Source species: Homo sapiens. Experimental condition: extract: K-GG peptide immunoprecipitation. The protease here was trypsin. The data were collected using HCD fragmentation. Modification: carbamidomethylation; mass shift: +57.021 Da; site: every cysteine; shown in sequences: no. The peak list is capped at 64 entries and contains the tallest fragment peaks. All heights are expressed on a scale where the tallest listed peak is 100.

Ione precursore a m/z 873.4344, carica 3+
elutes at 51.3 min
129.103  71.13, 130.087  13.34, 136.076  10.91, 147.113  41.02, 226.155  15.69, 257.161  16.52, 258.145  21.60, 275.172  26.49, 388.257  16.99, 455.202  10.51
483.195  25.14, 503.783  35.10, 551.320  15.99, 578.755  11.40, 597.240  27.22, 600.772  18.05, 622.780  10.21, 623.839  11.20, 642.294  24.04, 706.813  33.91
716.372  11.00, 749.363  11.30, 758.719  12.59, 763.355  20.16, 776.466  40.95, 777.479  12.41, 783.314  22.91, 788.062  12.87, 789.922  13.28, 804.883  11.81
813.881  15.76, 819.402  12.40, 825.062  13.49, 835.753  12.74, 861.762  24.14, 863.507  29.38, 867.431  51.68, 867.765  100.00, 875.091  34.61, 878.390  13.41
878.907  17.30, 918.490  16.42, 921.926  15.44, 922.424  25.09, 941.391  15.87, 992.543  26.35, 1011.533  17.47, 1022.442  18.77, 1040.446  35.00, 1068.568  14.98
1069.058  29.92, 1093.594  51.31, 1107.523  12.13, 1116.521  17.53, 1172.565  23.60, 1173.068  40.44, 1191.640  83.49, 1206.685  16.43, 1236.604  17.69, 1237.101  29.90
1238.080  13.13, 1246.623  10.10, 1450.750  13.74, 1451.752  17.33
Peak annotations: y1 147.113 | y2 275.172 | y3 388.257 | y4 551.320 | y6 776.466 | y7 863.507 | y8 992.543 | y9 1093.594 | y10 1206.685 | y12 1450.750 | y13++ 789.922 | y16++ 918.490 | y17++ 1011.533 | y18++ 1068.568 | b6 483.195 | b7 597.240 | b8 783.314 | b10 941.391 | b11 1040.446 | b13++ 642.294 | b14++ 706.813 | b15++ 763.355 | b16++ 813.881 | b17++ 878.390 | b18++ 921.926 | b22++ 1172.565 | b23++ 1236.604 | y1-H2O 129.103 | y1-NH3 130.087 | y2-H2O 257.161 | y2-NH3 258.145 | b11-H2O 1022.442 | b16-H2O++ 804.883 | b21-NH3++ 1107.523 | a6 455.202 | p-H2O+++ 867.431 | p-NH3+++ 867.765 | int(PK) 226.155 | imm Y 136.076 | b18++ isotope 922.424 | b22++ isotope 1173.068 | b23++ isotope 1237.101 | y12 isotope 1451.752
Call: GGSGSHNWGTVKDELTESPKYIQK (prob. 99%)
Matched intensity: 73% | Cleavages seen: 16 of 23 | Neutral mass: 2617.281 Da